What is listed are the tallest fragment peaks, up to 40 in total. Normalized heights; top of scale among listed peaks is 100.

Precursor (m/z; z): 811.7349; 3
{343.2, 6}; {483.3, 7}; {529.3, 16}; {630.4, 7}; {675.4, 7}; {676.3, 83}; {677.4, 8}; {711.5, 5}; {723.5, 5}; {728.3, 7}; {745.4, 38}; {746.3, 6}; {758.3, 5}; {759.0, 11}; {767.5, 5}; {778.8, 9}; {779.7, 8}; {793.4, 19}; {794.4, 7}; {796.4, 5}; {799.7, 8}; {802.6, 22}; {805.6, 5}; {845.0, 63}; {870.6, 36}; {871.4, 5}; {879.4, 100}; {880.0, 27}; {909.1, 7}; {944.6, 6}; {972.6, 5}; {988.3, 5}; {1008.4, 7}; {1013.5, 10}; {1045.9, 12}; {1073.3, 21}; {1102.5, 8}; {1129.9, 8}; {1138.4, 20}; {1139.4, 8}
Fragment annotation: y6 at 745.4; y9 at 988.3; y10 at 1102.5; y15++ at 879.4; y17++ at 972.6; y18++ at 1045.9; b1 at 343.2; b4 at 676.3; b5 at 805.6; b10++ at 723.5; b11++ at 759.0; b13++ at 845.0; b14++ at 909.1; b16++ at 1008.4; b17++ at 1073.3; b18++ at 1129.9; y4-NH3 at 529.3; y15-H2O++ at 870.6; b12-H2O++ or b12-NH3++ at 778.8; b4 M+1 at 677.4; y6 M+1 at 746.3
Call: [TMT6plex]-LFADEREIQNAGDQAQENR
How sure: confident
Modified residues: a TMT 6/10/11-plex tag on the N-terminus; Precursor error: -2.2 ppm; Matched intensity: 71%; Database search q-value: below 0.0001; Source protein: Polymeric immunoglobulin receptor (Pigr, P15083); Position in protein: 609-627; Species: Rattus norvegicus; Residues whose order the peaks leave open: A3-D4, R6-Q9, G12-D13, A15-Q16

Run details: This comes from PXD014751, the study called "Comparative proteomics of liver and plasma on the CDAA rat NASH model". Origin (species): Rattus norvegicus. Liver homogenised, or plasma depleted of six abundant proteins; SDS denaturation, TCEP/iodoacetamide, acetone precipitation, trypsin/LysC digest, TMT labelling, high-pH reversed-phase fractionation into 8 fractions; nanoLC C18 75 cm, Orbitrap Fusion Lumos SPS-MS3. The sample: strain: Han Wistar (RjHan:WI); time: 12 weeks on diet; diet: CDAA and CSAA animals mixed in one TMT plex. Digestion: trypsin. How were the spectra acquired? On Orbitrap Fusion Lumos, using CID. Fragment tolerance: 0.5 m/z.